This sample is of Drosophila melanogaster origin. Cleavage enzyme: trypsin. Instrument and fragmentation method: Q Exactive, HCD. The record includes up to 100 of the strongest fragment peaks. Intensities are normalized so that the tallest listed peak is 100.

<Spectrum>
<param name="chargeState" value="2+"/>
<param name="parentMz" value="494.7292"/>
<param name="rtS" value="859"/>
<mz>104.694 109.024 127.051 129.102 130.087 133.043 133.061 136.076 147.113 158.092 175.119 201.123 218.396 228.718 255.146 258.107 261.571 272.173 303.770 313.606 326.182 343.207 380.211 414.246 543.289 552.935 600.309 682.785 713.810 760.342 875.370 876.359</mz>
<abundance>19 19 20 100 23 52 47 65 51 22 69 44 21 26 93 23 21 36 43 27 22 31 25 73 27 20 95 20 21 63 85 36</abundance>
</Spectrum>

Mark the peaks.
175.119: y(1)+ +R, 272.173: y(2)+ +P, 343.207: y(3)+ +A, 414.246: y(4)+ +A, 543.289: y(5)+ +E, 600.309: y(6)+ +G, 760.342: y(7)+ +C(+57.02), 875.370: y(8)+ +D, 158.092: y(1)-NH3+, 255.146: y(2)-NH3+, 326.182: y(3)-NH3+, 201.123: a(2)+, 258.107: internal-GEA, 133.043: imm(C(cam))

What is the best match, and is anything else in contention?
IDC(+57.02)GEAAPR (almost certain, 99%)

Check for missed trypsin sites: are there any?
Count: 0.

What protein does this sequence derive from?
AaRS-interacting multifunctional protein 1 (AIMP1, A1Z7K8), residues 190 to 198.

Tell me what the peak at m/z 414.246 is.
The peak at m/z 414.246 belongs to y(4)+, i.e. the last 4 residues (AAPR), charge 1+.